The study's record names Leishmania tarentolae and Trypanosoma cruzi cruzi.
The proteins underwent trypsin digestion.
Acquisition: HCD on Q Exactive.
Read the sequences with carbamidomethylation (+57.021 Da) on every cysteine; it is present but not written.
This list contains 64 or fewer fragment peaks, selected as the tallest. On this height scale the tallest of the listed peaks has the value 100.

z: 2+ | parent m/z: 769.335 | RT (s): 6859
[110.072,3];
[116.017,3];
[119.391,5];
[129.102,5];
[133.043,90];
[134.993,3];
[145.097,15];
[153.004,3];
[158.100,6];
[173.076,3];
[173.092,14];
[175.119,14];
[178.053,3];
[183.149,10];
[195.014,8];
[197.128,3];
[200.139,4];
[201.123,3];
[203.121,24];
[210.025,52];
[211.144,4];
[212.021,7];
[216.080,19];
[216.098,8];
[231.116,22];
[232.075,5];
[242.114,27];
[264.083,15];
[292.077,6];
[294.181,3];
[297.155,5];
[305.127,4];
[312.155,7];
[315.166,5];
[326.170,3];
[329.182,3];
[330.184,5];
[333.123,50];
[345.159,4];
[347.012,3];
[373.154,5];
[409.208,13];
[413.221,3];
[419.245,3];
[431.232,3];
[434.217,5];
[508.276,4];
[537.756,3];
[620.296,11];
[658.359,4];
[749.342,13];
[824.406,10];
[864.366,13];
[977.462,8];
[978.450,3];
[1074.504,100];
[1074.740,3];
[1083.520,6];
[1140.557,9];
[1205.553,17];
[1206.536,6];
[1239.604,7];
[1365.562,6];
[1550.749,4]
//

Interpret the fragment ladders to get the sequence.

Charge 2+ and m/z 769.335 put the neutral mass of the precursor at 1536.655 Da.

y ladder from the C-terminus, baseline water + proton = 19.018:
y1 175.119: +156.101 = R
y3 434.217: +259.098 = possibly C(+57.02) + V, or M + Q (order not shown)
y4 620.296: +186.079 = W
y5 749.342: +129.046 = E
y6 864.366: +115.024 = D
y7 977.462: +113.096 = L/I
y8 1074.504: +97.042 = P
y9 1205.553: +131.049 = M
Intact peptide (MH+) less the final y ion: 332.11 = an unread stretch

Starting from a proton (1.007), the b series reads from the N-terminus:
b2 173.092: +172.085 = possibly A + T (order not shown)
b3 333.123: +160.031 = C(+57.02)

The steps fix {172.085}CMPLDEW{259.098}R, where a mass stands for residues that they leave open. Each L may be isoleucine.

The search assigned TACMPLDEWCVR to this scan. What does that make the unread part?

TA accounts for the 172.085 gap (calc. 172.085).
C[+57.0215]V accounts for the 259.098 gap (calc. 259.099).
The whole peptide comes to 1536.652 Da, against 1536.655 measured.

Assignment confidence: 0.99
What each peak is:
133.043 imm. C(cam)
145.097 a2
173.092 b2
175.119 y1
305.127 a3
326.170 internal PLD
333.123 b3
434.217 y3
537.756 y8++
620.296 y4
749.342 y5
864.366 y6
977.462 y7
1074.504 y8
1205.553 y9
1365.562 y10
Apparently also in the isolation window: MVVTNIPPVDVGPETHAEMIR, 3+, precursor 769.06. Ions: b2 231.116, b3 330.184, y3 419.245, b4 431.232, b6 658.359, y9 1083.520